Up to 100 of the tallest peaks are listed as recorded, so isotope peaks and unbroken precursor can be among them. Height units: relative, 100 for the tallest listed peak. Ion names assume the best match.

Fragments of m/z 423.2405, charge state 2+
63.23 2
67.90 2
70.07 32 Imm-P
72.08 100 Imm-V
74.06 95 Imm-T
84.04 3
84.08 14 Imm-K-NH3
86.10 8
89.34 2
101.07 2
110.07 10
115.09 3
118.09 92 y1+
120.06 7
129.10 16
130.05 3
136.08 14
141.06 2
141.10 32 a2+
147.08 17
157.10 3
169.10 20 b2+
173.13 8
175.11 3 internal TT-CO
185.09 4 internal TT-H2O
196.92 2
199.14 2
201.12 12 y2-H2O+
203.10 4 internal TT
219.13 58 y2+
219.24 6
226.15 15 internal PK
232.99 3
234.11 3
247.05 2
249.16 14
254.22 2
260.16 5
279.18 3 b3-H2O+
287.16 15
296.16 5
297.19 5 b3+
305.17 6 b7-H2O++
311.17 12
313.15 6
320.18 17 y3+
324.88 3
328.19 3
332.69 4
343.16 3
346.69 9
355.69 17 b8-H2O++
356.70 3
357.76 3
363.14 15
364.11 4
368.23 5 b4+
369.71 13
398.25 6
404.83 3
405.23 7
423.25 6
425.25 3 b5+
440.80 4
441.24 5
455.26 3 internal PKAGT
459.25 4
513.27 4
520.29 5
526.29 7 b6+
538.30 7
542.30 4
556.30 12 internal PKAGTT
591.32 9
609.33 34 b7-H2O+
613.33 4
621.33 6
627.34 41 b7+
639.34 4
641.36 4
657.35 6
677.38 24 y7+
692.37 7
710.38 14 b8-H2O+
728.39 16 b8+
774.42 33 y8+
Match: APKAGTTTV
Match confidence: almost certain, 99%
Modified residues: none | Monoisotopic mass: 844.4654 Da | Error: +1.2 ppm | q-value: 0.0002 | Taxon: Homo sapiens

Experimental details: The specimen is from Homo sapiens. Measurement was carried out with no protease digestion. Mass spectrometer: orbitrap.